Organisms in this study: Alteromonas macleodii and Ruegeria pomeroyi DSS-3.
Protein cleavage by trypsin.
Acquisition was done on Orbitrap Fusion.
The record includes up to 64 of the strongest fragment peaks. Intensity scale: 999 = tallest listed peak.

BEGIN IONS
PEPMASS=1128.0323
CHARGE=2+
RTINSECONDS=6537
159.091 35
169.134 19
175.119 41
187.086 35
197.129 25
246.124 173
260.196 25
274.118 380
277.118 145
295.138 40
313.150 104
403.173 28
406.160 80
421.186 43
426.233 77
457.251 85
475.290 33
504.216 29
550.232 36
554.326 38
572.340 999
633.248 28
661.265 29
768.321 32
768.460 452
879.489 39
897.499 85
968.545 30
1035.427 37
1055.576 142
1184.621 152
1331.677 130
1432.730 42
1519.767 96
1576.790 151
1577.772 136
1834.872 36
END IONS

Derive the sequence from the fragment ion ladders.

A neutral mass of 2254.050 Da follows from the precursor at m/z 1128.0323 with charge 2+.

The y ladder begins at 19.018 (water plus a proton) and is read from the C-terminus:
y2 260.196: +241.178 = a gap that fits K + L/I (order open)
y4 475.290: +215.094 = a gap that fits N + T, or Q + S (order open)
y5 572.340: +97.050 = P
y7 768.460: +196.120 = a gap that fits P + V (order open)
y8 897.499: +129.039 = E
y9 968.545: +71.046 = A
y10 1055.576: +87.031 = S
y11 1184.621: +129.045 = E
y12 1331.677: +147.056 = F
y13 1432.730: +101.053 = T
y14 1519.767: +87.037 = S
y15 1576.790: +57.023 = G
y17 1834.872: +258.082 = perhaps E + E
The whole peptide (MH+) lies 420.19 above the last y ion, matching a gap (residues unknown)

From the N-terminus, the b series, with one proton (1.007) as its origin:
b2 274.118: +273.111 = a gap that fits C(+57.02) + L/I, or S + W (order open)
b3 421.186: +147.068 = F
b4 550.232: +129.046 = E

From b 550.232, y 1576.790 and the neutral mass: 129.04 = E

Reading, N- to C-terminus: [gap 273.111]FEEGSTFESAE[gap 196.120]P[gap 215.094][gap 241.178] (unresolved stretches are given as masses).

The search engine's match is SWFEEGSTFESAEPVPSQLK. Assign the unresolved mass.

273.111 = SW (calculated 273.111)
196.120 = PV (calculated 196.121)
215.094 = SQ (calculated 215.091)
241.178 = LK (calculated 241.179)
Peptide mass: 2254.043 Da (calculated).

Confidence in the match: 99%
Fragment annotation: 572.340: y(5), 768.460: y(7), 274.118: b(2), 246.124: a(2), 1184.621: y(11), 1576.790: y(15), 277.118: internal FE, 1055.576: y(10), 1331.677: y(12), 313.150: internal PSQ, 1519.767: y(14), 897.499: y(8), 406.160: internal FEE, 426.233: internal PSQL, 421.186: b(3), 1432.730: y(13), 295.138: internal PSQ-H2O, 879.489: y(8)-H2O, 554.326: y(5)-H2O, 550.232: b(4), 1834.872: y(17), 159.091: W immonium, 475.290: y(4), 968.545: y(9), 661.265: b(5)-H2O, 403.173: b(3)-H2O, 260.196: y(2), 197.129: internal PV, 169.134: internal PV-CO